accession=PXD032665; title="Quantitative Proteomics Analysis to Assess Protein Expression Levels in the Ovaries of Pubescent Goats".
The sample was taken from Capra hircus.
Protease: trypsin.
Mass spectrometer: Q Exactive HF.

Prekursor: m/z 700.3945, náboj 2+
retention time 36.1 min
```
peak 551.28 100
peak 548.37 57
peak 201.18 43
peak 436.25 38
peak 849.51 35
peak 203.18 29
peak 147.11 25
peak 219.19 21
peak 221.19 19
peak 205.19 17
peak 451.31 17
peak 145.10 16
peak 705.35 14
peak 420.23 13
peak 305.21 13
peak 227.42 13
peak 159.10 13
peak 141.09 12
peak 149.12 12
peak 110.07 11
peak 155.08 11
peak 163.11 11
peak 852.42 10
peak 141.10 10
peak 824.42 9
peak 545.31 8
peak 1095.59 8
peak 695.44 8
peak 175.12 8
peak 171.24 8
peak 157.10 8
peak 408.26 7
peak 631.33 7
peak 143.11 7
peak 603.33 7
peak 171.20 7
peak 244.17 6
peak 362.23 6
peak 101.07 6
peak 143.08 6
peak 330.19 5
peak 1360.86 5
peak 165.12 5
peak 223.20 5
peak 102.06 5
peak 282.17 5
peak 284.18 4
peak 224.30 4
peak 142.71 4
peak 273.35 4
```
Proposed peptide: (itraq8)-MDPGFPK(itraq8) (95%)
Modifications: an iTRAQ 8-plex tag on the N-terminus and an iTRAQ 8-plex tag on K7 | Calculated mass: 1398.7791 Da | Share of listed intensity explained: 43% | Measured neutral mass: 1398.774 Da | Order not shown by the fragments: P3-G4
Peak annotations:
  305.21 cleaved tag
  408.26 a1
  436.25 b1
  451.31 y1
  548.37 y2
  551.28 b2
  695.44 y3
  705.35 b4
  824.42 a5
  849.51 y5
  852.42 b5